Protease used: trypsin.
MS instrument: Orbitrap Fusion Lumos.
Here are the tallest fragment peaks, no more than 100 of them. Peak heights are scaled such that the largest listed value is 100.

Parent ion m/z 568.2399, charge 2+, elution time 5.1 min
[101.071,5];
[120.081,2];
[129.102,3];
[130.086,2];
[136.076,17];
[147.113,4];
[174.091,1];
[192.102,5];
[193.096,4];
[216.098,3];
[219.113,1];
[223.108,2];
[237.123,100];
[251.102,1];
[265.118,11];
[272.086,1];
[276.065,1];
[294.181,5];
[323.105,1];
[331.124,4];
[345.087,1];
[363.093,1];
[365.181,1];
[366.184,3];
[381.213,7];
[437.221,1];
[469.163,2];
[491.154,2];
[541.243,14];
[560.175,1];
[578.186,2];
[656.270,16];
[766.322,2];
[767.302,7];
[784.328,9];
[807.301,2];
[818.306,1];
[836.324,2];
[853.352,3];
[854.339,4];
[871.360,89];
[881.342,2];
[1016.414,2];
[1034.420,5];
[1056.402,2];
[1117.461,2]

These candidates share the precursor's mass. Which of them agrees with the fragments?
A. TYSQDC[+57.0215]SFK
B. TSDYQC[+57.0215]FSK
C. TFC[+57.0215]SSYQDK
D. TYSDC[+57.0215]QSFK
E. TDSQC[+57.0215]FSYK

Which one? A, TYSQDC[+57.0215]SFK.

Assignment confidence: very high, 99%
Fragment matches: 147.11 y1+, 294.18 y2+, 381.21 y3+, 541.24 y4+, 656.27 y5+, 784.33 y6+, 871.36 y7+, 1034.42 y8+, 265.12 b2+, 129.10 y1-H2O+, 130.09 y1-NH3+, 766.32 y6-H2O+, 767.30 y6-NH3+, 853.35 y7-H2O+, 854.34 y7-NH3+, 1016.41 y8-H2O+, 237.12 a2+, 216.10 int(SQ), 223.11 int(YS-CO), 251.10 int(YS), 276.07 int(DC[+57.0215]), 331.12 int(SQD), 491.15 int(SQDC[+57.0215]), 101.07 immonium Q, 120.08 immonium F, 136.08 immonium Y